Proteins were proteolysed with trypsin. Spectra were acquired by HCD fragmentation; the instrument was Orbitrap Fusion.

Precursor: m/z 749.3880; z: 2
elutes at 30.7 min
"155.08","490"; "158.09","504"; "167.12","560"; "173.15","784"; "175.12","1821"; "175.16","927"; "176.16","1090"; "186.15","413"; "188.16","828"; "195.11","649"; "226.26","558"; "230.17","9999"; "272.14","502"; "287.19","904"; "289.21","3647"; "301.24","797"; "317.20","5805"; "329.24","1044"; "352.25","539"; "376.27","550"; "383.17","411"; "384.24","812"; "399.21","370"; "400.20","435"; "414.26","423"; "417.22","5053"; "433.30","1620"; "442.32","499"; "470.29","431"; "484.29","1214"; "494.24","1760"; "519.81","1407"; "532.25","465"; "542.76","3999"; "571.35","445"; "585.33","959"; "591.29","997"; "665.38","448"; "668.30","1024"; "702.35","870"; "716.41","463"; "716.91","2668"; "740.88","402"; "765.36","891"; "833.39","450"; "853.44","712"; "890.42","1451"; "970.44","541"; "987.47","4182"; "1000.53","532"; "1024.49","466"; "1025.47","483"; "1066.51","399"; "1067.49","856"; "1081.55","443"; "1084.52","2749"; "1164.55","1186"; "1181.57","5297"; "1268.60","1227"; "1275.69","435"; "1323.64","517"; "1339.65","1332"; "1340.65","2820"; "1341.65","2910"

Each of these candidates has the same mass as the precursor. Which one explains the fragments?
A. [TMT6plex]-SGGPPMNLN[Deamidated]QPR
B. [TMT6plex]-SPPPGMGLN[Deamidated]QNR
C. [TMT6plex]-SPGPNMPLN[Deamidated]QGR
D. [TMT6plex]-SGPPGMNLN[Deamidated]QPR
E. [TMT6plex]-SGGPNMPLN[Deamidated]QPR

Answer: B ([TMT6plex]-SPPPGMGLN[Deamidated]QNR). How many b and y ions match? 5 for A, 17 for B, 8 for C, 5 for D and 5 for E.

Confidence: 99%
Assignments:
175.12: y1
417.22: y3
532.25: y4
702.35: y6
833.39: y7
890.42: y8
987.47: y9
494.24: y9^2
1084.52: y10
542.76: y10^2
1181.57: y11
591.29: y11^2
317.20: b1
414.26: b2
665.38: b5
853.44: b7
1081.55: b9
158.09: y1-NH3
272.14: y2-NH3
399.21: y3-H2O
400.20: y3-NH3
970.44: y9-NH3
1067.49: y10-NH3
1164.55: y11-NH3
289.21: a1
740.88: p-NH3^2
155.08: internal PG
167.12: internal PP-CO
195.11: internal PP
383.17: internal PPGM
230.17: whole tag